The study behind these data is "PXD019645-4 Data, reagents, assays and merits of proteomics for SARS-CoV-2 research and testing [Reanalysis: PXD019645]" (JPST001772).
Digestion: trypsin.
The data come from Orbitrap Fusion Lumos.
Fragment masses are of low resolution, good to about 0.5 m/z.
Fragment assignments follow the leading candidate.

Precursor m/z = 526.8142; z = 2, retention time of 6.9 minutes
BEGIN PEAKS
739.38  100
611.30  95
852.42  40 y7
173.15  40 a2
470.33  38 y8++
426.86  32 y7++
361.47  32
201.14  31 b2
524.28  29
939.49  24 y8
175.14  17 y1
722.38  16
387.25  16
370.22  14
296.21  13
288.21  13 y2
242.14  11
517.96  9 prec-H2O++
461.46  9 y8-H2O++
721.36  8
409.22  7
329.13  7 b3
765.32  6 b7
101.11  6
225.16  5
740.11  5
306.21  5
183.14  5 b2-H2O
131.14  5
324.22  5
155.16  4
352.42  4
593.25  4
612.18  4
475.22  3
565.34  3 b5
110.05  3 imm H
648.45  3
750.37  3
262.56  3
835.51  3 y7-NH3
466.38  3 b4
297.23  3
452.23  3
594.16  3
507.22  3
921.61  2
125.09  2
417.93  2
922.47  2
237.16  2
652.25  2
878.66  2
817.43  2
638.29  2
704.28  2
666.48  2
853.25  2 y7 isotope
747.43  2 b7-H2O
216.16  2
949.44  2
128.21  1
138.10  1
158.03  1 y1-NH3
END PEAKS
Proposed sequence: LSKHVEALR
Confidence: 99%
Elemental formula: C46H81N15O13; Cleavages seen: 7 of 8; Precursor neutral mass: 1051.614 Da; Order not fixed by the main ion series: E6-A7